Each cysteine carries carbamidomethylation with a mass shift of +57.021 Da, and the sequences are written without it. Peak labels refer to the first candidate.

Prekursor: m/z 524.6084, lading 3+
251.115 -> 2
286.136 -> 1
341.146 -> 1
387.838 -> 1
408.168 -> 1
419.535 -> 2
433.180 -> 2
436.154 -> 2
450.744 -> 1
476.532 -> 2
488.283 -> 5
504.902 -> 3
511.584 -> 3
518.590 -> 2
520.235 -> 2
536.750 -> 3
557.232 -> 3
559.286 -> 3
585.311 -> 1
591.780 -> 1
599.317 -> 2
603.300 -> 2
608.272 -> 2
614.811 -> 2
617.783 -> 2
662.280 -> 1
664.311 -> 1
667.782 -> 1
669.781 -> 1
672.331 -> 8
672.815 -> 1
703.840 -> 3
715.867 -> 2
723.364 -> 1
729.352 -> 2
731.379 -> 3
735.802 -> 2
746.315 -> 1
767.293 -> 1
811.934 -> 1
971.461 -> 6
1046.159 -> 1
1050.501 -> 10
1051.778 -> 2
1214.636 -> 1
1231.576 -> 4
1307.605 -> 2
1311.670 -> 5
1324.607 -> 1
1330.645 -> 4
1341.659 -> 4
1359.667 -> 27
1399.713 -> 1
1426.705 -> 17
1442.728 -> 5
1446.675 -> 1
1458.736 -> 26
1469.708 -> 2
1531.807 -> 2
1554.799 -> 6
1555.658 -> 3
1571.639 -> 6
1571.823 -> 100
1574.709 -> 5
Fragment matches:
y4 488.283
b10^2 599.317
b8 971.461
b11 1311.670
y11-H2O 1341.659
y11 1359.667
y12 1458.736
precursor 1571.823
Potential peptides:
* LVNLQHLDLLNNK and a calcium ion in place of two protons (+37.947 Da), position not fixed by the fragments [0.90]
From protein: Leucine-rich repeat-containing protein 59 (LRRC59, Q96AG4)
Location: 84-96
Organism: Homo sapiens
Measured neutral mass: 1570.803 Da

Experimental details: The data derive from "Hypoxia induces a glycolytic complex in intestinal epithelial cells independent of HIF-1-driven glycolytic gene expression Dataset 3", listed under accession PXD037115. Sample species: Homo sapiens. The study asks how hypoxia promotes glycolysis beyond HIF-1-driven transcription of glycolytic enzymes. Rate-limiting glycolytic enzymes were immunoprecipitated from Caco-2 intestinal epithelial cells kept in normoxia or hypoxia (1% O2), and their interactomes were analysed by mass spectrometry. Protease used: trypsin. Data acquired on Q Exactive. Where isotope peaks gave a fragment's charge, it was converted to its singly charged m/z.